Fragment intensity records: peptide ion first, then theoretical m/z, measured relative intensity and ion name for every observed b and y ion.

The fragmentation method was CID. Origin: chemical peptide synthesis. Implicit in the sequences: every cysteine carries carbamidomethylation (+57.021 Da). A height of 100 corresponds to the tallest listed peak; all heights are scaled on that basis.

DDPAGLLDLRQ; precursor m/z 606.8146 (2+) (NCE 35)
303.178 : 8.0 y2+
328.114 : 2.0 b3+
399.151 : 5.0 b4+
416.262 : 10.0 y3+
456.173 : 5.0 b5+
491.788 : 100.0 y9++
531.289 : 21.0 y4+
533.780 : 11.0 b10++
549.301 : 2.0 y10++
569.257 : 33.0 b6+
644.373 : 38.0 y5+
682.341 : 18.0 b7+
757.457 : 7.0 y6+
797.368 : 6.0 b8+
814.478 : 14.0 y7+
885.515 : 2.0 y8+
910.452 : 8.0 b9+
982.568 : 3.0 y9+
1066.553 : 27.0 b10+

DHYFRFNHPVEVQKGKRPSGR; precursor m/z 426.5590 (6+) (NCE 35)
253.093 : 6.0 b2+
350.714 : 1.0 y6++
360.167 : 100.0 b5++
371.560 : 3.0 y10+++
373.170 : 3.0 b8+++
379.225 : 13.0 y7++
405.521 : 2.0 b9+++
414.574 : 9.0 y11+++
416.156 : 11.0 b3+
433.701 : 2.0 b6++
438.544 : 1.0 b10+++
443.272 : 7.0 y8++
447.597 : 11.0 y12+++
479.948 : 16.0 y13+++
481.558 : 2.0 b11+++
490.722 : 3.0 b7++
507.302 : 3.0 y9++
514.581 : 2.0 b12+++
525.634 : 1.0 y14+++
556.836 : 2.0 y10++
557.267 : 2.0 b13+++
559.252 : 9.0 b8++
621.357 : 3.0 y11++
721.834 : 2.0 b11++
980.437 : 1.0 b7+

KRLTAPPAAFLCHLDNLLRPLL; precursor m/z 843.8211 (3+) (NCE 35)
285.203 : 2.2 b2+
342.239 : 14.3 y3+
382.742 : 1.1 b7++
398.287 : 1.1 b3+
418.261 : 1.1 b8++
453.780 : 6.6 b9++
498.340 : 26.4 y4+
499.335 : 6.6 b4+
527.314 : 13.2 b10++
533.835 : 2.2 y9++
570.372 : 8.8 b5+
583.856 : 11.0 b11++
602.364 : 15.4 y10++
611.424 : 18.7 y5+
663.871 : 15.4 b12++
667.425 : 5.5 b6+
682.379 : 5.5 y11++
724.508 : 18.7 y6+
732.401 : 34.1 b13++
738.921 : 5.5 y12++
764.478 : 9.9 b7+
788.943 : 54.9 b14++
812.456 : 9.9 y13++
835.515 : 8.8 b8+
838.551 : 8.8 y7+
846.456 : 3.3 b15++
883.493 : 2.2 y15++
903.478 : 14.3 b16++
906.552 : 7.7 b9+
932.019 : 4.4 y16++
953.578 : 45.0 y8+
960.020 : 29.7 b17++
980.545 : 16.5 y17++
1016.562 : 59.3 b18++
1053.620 : 11.0 b10+
1066.662 : 35.2 y9+
1094.612 : 100.0 b19++
1123.130 : 8.8 y20++
1143.139 : 5.5 b20++
1166.704 : 13.2 b11+
1199.681 : 6.6 b21++
1201.180 : 5.5 y21++
1203.721 : 22.0 y10+
1326.735 : 2.2 b12+
1363.751 : 12.1 y11+
1476.836 : 3.3 y12+
1623.904 : 1.1 y13+

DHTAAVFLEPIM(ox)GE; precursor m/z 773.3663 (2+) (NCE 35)
352.117 : 7.0 y3+
465.201 : 1.0 y4+
496.215 : 5.0 b5+
562.254 : 89.0 y5+
595.283 : 35.0 b6+
597.811 : 2.0 b11++
671.329 : 21.0 b12++
691.297 : 24.0 y6+
699.840 : 4.0 b13++
742.352 : 13.0 b7+
804.381 : 8.0 y7+
855.436 : 35.0 b8+
951.449 : 38.0 y8+
984.479 : 100.0 b9+
1050.518 : 4.0 y9+
1121.555 : 1.0 y10+
1194.615 : 10.0 b11+
1341.651 : 1.0 b12+

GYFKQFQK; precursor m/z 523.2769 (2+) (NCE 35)
221.092 : 13.0 b2+
275.171 : 4.0 y2+
275.653 : 16.0 y4++
339.700 : 6.0 y5++
368.160 : 9.0 b3+
386.195 : 3.0 b6++
413.235 : 100.0 y6++
422.240 : 20.0 y3+
450.224 : 2.0 b7++
494.766 : 14.0 y7++
496.255 : 8.0 b4+
550.298 : 37.0 y4+
624.314 : 10.0 b5+
678.393 : 51.0 y5+
771.382 : 14.0 b6+
825.462 : 46.0 y6+
899.441 : 22.0 b7+

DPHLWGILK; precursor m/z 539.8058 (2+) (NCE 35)
350.146 : 2.0 b3+
433.766 : 55.0 y7++
482.292 : 100.0 y8++
616.382 : 4.0 y5+
729.466 : 4.0 y6+

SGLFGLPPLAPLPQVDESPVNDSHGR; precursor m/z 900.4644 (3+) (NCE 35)
575.319 : 7.0 b6+
873.924 : 2.0 y16++
1014.511 : 3.0 y19++
1063.037 : 100.0 y20++
1119.579 : 2.0 y21++
1148.090 : 4.0 y22++

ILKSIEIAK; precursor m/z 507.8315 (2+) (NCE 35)
147.113 : 1.0 y1+
218.150 : 5.0 y2+
227.175 : 16.0 b2+
331.234 : 9.0 y3+
355.270 : 3.0 b3+
394.747 : 93.0 y7++
399.260 : 2.0 b7++
442.302 : 11.0 b4+
451.289 : 44.0 y8++
460.277 : 5.0 y4+
555.386 : 2.0 b5+
573.361 : 11.0 y5+
660.393 : 84.0 y6+
684.429 : 8.0 b6+
788.488 : 100.0 y7+
797.513 : 7.0 b7+
868.550 : 11.0 b8+
901.572 : 8.0 y8+

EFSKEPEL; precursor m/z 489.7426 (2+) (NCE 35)
261.145 : 16.7 y2+
277.118 : 6.1 b2+
351.687 : 10.6 y6++
358.197 : 100.0 y3+
424.195 : 4.5 b7++
425.221 : 4.5 y7++
615.335 : 27.3 y5+
621.288 : 3.0 b5+
702.367 : 39.4 y6+
847.383 : 6.1 b7+